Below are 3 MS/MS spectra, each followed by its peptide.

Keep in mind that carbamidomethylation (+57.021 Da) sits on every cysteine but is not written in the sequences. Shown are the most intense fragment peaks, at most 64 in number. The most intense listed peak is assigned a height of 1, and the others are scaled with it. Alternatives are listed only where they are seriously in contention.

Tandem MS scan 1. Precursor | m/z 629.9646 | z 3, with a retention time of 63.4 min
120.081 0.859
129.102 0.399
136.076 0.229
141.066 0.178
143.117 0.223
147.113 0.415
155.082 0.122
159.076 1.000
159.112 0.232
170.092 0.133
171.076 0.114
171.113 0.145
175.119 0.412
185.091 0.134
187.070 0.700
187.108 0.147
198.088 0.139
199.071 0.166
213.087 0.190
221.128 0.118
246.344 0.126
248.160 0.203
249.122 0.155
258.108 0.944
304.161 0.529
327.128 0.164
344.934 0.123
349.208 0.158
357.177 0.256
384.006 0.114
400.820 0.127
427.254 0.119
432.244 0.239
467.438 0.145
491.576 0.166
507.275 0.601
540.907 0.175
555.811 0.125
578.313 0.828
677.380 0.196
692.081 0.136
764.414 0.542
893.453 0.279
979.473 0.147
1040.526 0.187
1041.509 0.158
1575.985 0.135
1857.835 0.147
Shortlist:
  DAAVSSSETFESVAGTTTK - confident, 99%
Theoretical neutral mass: 1886.8745 Da; Cleavages seen: 12 of 18
Fragment matches:
a2 159.076
b3 258.108
immonium F 120.081
y6 578.313
b2 187.070
y5 507.275
y8 764.414
y1 147.113
y1-H2O 129.102
y9 893.453
b4 357.177
y4-H2O 432.244
int(VS-CO) 159.112
int(AV-CO) 143.117
y2 248.160
y7 677.380
y10 1040.526
y3 349.208
int(TF) 249.122
int(VS) 187.108
int(AV) 171.113
int(TF-CO) 221.128

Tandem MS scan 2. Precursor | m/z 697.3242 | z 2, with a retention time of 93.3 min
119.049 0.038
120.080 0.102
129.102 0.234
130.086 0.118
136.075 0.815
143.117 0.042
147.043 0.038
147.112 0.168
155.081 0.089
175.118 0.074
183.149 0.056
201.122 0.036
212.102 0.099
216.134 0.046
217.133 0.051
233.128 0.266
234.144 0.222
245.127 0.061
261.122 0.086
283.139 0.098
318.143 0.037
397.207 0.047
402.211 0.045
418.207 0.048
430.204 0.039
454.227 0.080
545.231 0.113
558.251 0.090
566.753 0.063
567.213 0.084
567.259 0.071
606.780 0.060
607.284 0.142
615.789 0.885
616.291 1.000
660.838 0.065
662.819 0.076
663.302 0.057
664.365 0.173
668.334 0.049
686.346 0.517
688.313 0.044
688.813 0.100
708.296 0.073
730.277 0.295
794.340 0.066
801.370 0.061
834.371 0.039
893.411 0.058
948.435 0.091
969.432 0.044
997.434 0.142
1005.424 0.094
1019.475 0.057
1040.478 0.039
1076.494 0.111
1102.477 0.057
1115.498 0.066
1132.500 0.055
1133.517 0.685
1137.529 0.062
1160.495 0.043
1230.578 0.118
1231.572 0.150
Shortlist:
  YPGGAFDPLGYSK, carrying a sodium ion in place of a proton (+21.982 Da) at an undetermined site - probable, 90%
Fragment matches:
y12^2+i 616.291
y12^2 615.789
immonium Y 136.075
y11 1133.517
b7 730.277
a2 233.128
y1-H2O 129.102
y2 234.144
y6 664.365
y1 147.112
y12+i 1231.572
b10 997.434
y12 1230.578
y1-NH3 130.086
y10 1076.494
immonium F 120.080
prec-NH3^2 688.813
int(PGG) 212.102
int(PGGA) 283.139
y8 948.435
int(PG) 155.081
b2 261.122
int(PGGAFD(+21.98)) 567.213
y4 454.227
y11^2 567.259
y11-H2O 1115.498
y7 801.370
y12-H2O^2 606.780
y9 1019.475
a11 1132.500
y3 397.207
y2-H2O 216.134
prec-H2O^2 688.313
b11 1160.495
int(PGGAF) 430.204
b3 318.143

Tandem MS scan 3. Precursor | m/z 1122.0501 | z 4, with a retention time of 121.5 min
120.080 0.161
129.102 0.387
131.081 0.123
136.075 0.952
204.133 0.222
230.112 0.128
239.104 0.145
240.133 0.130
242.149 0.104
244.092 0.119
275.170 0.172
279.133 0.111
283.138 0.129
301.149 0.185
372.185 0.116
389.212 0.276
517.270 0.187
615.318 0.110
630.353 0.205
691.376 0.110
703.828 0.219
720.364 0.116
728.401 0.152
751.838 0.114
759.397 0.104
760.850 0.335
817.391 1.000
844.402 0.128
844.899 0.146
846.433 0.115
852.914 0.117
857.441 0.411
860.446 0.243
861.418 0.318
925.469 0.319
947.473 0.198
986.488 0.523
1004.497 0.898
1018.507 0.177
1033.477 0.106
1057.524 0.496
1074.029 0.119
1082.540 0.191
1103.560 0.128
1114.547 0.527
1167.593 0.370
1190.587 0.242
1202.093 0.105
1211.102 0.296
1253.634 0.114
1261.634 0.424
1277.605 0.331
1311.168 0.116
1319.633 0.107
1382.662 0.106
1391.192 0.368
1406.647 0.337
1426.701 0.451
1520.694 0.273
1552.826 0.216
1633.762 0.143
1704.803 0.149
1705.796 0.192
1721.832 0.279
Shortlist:
  SAAAASRLEEAGYENIACVTSGLQSVKPGTFESVGSTELQNAGK - probable, 90%
Theoretical neutral mass: 4484.1766 Da; Cleavages seen: 34 of 43
Fragment matches:
b16^2 817.391
immonium Y 136.075
y10 1004.497
b12 1114.547
b10 986.488
b11 1057.524
y28^2 1426.701
y25^2 1261.634
b9 857.441
y1-H2O 129.102
y23^2 1167.593
y27^2 1391.192
b14 1406.647
b15^2 760.850
b13 1277.605
y18^2 925.469
y17^2 861.418
y24^2 1211.102
y17 1721.832
y4 389.212
b15 1520.694
y8 860.446
y12 1190.587
y2 204.133
b14^2 703.828
y6 630.353
y9 947.473
b17+i 1705.796
y21^2 1082.540
y5 517.270
b4 301.149
y20^2 1018.507
y3 275.170
immonium F 120.080
b8 728.401
b17 1704.803
b17-NH3^2+i 844.899
b16 1633.762
b4-H2O 283.138
b3 230.112
y11 1103.560
b17-NH3^2 844.402
a2 131.081
int(EN) 244.092
y21-NH3^2 1074.029
b17^2 852.914
b5 372.185
y26^2 1311.168
b15-H2O^2 751.838
b7 615.318
y13 1319.633
b27^2 1382.662
y24-H2O^2 1202.093
y7 759.397
int(LQ) 242.149

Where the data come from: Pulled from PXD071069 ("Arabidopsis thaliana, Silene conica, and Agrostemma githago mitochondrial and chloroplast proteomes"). Sample conditions: organism: Arabidopsis thaliana; strain: Col-0; material: purified chloroplasts from rosette leaves; time: about 9 weeks after sowing; medium: potting mix, short day (10 h light); extract: PreOmics iST lysis, S-trap tryptic digest. Digested with trypsin. Peptides were fragmented with HCD and the spectra were recorded on Q Exactive HF.